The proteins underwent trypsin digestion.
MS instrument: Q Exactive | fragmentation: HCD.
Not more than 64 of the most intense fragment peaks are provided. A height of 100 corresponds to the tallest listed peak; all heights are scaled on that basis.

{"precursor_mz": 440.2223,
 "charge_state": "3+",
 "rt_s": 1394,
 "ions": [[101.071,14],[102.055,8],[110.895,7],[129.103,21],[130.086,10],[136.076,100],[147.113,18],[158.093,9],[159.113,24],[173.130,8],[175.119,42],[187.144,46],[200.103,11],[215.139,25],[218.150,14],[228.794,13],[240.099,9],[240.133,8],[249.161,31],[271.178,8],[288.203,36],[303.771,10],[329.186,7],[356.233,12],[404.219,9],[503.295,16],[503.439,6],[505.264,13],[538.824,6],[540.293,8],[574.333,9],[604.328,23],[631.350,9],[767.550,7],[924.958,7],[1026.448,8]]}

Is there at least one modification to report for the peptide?
Affirmative: carbamidomethylation on C6.

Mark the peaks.
187.14 a2, 175.12 y1, 288.20 y2, 215.14 b2, 503.30 y4, 101.07 immonium Q, 631.35 y6, 574.33 y5, 158.09 y1-NH3, 271.18 y2-NH3

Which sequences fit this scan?
1. TLAQNC[+57.0215]GANTIR, 99%

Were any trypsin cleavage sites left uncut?
No site was missed.

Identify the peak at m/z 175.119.
m/z 175.119 is due to y1, that is, the last residue (R), charge 1+.

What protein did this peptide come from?
T-complex protein 1 subunit gamma (CCT3, P48605), residues 446 to 457.